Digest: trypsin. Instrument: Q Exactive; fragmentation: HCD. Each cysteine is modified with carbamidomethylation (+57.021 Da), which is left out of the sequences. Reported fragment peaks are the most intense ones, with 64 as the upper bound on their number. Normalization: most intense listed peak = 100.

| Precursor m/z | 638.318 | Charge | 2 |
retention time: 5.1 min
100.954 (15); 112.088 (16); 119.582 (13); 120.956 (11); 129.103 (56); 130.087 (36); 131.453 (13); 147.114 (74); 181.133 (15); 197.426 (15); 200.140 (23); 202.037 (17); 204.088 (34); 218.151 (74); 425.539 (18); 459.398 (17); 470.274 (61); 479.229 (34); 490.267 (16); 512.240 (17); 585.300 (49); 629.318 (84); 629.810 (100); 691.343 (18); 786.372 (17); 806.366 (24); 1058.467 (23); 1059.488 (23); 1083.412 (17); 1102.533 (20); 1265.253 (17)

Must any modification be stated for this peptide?
Nope.

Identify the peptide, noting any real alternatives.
{"RVVDDSNNGTAK": "99%"}

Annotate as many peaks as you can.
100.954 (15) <?>; 112.088 (16) <imm R-NH3>; 119.582 (13) <?>; 120.956 (11) <?>; 129.103 (56) <y1-H2O>; 130.087 (36) <y1-NH3>; 131.453 (13) <?>; 147.114 (74) <y1>; 181.133 (15) <?>; 197.426 (15) <?>; 200.140 (23) <y2-H2O>; 202.037 (17) <?>; 204.088 (34) <?>; 218.151 (74) <y2>; 425.539 (18) <?>; 459.398 (17) <?>; 470.274 (61) <b4>; 479.229 (34) <b9²⁺>; 490.267 (16) <y5>; 512.240 (17) <?>; 585.300 (49) <b5>; 629.318 (84) <p-H2O²⁺>; 629.810 (100) <p-NH3²⁺>; 691.343 (18) <y7>; 786.372 (17) <b7>; 806.366 (24) <y8>; 1058.467 (23) <b10>; 1059.488 (23) <?>; 1083.412 (17) <?>; 1102.533 (20) <?>; 1265.253 (17) <?>

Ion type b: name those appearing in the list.
b4, b5, b7, b9 and b10.

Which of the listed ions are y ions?
y1, y2, y5, y7 and y8.